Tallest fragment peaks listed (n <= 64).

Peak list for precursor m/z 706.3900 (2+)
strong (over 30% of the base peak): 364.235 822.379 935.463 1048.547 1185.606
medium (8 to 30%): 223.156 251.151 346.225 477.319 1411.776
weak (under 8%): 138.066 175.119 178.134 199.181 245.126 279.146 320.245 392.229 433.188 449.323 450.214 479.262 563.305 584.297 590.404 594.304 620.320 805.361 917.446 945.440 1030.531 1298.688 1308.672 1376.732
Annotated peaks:
175.119,y1
450.214,y4
620.320,y6
822.379,y8
935.463,y9
1048.547,y10
1185.606,y11
1298.688,y12
364.235,b3
477.319,b4
590.404,b5
245.126,y2-NH3
433.188,y4-NH3
917.446,y9-H2O
1030.531,y10-H2O
584.297,y11-H2O²⁺
346.225,b3-H2O
199.181,a2
449.323,a4
1411.776,precursor
223.156,internal LH-CO
251.151,internal LH
479.262,internal HIID
Ranking:
1. LLHIIDSGIGMSR, probability 99%
Formula: C61H106N18O18S
Monoisotopic mass: 1410.7653 Da
Error: +0.1 ppm
Intensity explained: 96%
Backbone bonds with an ion: 8 of 12
Measured neutral mass: 1410.765 Da
Stretches of unproven order: D6-S7, G8-I9, G10-S12

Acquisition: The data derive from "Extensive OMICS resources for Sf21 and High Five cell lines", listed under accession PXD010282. The study covers Spodoptera frugiperda and Trichoplusia ni. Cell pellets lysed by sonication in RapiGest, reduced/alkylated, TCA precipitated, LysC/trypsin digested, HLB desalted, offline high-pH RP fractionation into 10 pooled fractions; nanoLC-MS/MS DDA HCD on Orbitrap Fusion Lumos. Experimental condition: strain: High Five; material: cells; extract: tryptic peptides, high pH reversed-phase prefractionated; method: MaxQuant Andromeda peak list, HCD FTMS. The digest was prepared with trypsin. These are deconvoluted peaks, so an ion of higher charge, the precursor included, can appear at its 1+ m/z.